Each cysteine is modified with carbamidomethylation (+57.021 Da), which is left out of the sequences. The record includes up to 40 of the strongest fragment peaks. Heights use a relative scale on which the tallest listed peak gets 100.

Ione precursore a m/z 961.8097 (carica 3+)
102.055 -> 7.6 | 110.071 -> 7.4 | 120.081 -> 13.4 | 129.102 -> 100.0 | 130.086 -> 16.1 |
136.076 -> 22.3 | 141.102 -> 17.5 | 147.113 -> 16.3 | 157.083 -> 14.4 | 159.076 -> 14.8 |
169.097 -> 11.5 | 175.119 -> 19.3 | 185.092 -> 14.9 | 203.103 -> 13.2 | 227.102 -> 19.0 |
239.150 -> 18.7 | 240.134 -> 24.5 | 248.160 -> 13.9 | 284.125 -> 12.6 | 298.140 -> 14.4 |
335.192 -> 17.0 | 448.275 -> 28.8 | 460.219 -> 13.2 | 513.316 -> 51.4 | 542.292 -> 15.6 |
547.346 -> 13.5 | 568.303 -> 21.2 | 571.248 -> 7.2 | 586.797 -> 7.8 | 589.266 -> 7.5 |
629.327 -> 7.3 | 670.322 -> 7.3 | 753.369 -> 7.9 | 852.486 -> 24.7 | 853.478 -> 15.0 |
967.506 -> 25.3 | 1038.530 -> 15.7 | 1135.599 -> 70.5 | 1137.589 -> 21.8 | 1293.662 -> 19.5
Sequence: KQGEVSKAASADSTTEGTPADGFTVLSTK
Reliability: 0.90
Calculated monoisotopic mass: 2882.4145 Da
Error: -2.5 ppm
Share of listed intensity explained: 70%
Bonds covered: 12 of 28
Neutral mass: 2882.407 Da
Residues the ladder does not order: K1-V5, K7-D12, S13-E16, G17-T18, P19-A20, G22-T24
Fragment annotation:
102.055	imm E
120.081	b2-H2O++
129.102	y1-H2O+
130.086	y1-NH3+
141.102	internal PA-CO
147.113	y1+
159.076	internal AS
169.097	internal PA
185.092	internal TT-H2O
203.103	internal TT
239.150	b2-H2O+
240.134	b2-NH3+
248.160	y2+
284.125	internal PAD
335.192	y3+
448.275	y4+
542.292	b5+
547.346	y5+
568.303	y11++
586.797	b12++
629.327	b6+
753.369	y15-H2O++
852.486	y8+
967.506	y9+
1135.599	y11+
1293.662	y13+

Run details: Organism of origin: Homo sapiens. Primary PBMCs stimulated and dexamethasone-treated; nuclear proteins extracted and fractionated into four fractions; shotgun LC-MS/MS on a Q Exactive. Sample details: material: peripheral blood mononuclear cells; treatment: inflammatory stimulation plus dexamethasone; extract: nuclear proteins; method: Q Exactive LC-MS/MS. Peptides were generated by digestion with trypsin. Fragment ions were generated by HCD.